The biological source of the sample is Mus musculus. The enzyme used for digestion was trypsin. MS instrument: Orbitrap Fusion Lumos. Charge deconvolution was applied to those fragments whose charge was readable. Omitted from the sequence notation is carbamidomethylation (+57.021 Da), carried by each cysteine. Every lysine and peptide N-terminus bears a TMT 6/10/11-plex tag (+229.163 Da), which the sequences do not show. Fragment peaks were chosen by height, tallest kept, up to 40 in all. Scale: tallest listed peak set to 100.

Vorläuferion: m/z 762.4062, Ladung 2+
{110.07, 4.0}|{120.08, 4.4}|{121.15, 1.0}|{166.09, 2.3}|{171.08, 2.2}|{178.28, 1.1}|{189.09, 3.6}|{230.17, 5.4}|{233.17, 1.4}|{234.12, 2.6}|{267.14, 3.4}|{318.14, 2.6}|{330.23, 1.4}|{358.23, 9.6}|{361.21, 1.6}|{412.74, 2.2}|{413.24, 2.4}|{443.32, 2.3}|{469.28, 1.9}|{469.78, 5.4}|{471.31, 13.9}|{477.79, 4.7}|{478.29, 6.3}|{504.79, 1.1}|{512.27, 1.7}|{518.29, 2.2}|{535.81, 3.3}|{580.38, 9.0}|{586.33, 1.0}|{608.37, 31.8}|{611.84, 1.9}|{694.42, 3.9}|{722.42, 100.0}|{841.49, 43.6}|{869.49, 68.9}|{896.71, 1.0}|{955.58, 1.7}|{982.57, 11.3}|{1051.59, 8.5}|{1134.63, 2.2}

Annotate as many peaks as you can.
- 166.09: y1+
- 267.14: y2+
- 358.23: b1+
- 471.31: b2+
- 608.37: b3+
- 722.42: b4+
- 869.49: b5+
- 982.57: b6+
- 1051.59: b7-H2O+
- 330.23: a1+
- 443.32: a2+
- 580.38: a3+
- 694.42: a4+
- 841.49: a5+
- 171.08: int ST-H2O
- 189.09: int ST
- 512.27: int IHNF
- 110.07: imm H
- 120.08: imm F
- 230.17: tag ion

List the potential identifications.
QIHNFISTSTF
Reliability: confident

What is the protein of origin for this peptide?
Alcohol dehydrogenase 1 (Adh1, P00329), residues 137 to 147.